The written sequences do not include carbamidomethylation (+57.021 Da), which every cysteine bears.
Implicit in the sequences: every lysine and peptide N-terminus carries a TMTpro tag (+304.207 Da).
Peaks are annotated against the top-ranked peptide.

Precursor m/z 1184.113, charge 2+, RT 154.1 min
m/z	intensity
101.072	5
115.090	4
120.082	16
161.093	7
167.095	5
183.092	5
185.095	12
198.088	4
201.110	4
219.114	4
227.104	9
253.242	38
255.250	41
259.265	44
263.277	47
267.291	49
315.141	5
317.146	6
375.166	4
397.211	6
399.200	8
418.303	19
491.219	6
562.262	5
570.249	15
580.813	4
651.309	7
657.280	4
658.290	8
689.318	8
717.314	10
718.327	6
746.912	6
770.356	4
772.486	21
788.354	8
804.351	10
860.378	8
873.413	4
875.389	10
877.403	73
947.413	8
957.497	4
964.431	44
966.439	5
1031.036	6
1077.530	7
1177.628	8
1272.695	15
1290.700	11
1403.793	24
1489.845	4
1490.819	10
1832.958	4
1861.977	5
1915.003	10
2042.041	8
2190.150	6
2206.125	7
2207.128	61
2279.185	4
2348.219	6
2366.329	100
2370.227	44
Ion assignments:
| m/z | ion |
|---|---|
| 161.09 | y2 |
| 651.31 | y7 |
| 877.40 | y9 |
| 964.43 | y10 |
| 1077.53 | y11 |
| 418.30 | b1 |
| 772.49 | b5 |
| 1177.63 | b9 |
| 1290.70 | b10 |
| 1403.79 | b11 |
| 1490.82 | b12 |
| 2207.13 | b19 |
| 860.38 | y9-NH3 |
| 947.41 | y10-NH3 |
| 1272.70 | b10-H2O |
| 2042.04 | b18-H2O |
| 2190.15 | b19-NH3 |
| 570.25 | int PEGSAQ |
| 101.07 | immonium Q |
| 120.08 | immonium F |
Shortlist: {"LPSGLGCSTILSPEGSAQFAA": 0.90}
Modifications: only the fixed ones; Elemental formula: C97[13C]7H168N24[15N]2O34S; Matched intensity: 39%; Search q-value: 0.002

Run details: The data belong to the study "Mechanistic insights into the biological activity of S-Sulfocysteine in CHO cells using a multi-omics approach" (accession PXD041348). The specimen is from Cricetulus griseus. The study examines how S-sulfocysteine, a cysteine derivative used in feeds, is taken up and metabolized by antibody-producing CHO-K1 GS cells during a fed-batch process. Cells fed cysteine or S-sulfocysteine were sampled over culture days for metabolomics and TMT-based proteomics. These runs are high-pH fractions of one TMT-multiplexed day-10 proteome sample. Conditions of this sample: run type: fraction series; strain: CHO-K1 GS; material: cells; extract: tryptic peptides, high pH reversed-phase fraction; fraction: fraction 3. Proteins were digested with trypsin. Acquisition instrument: timsTOF Pro.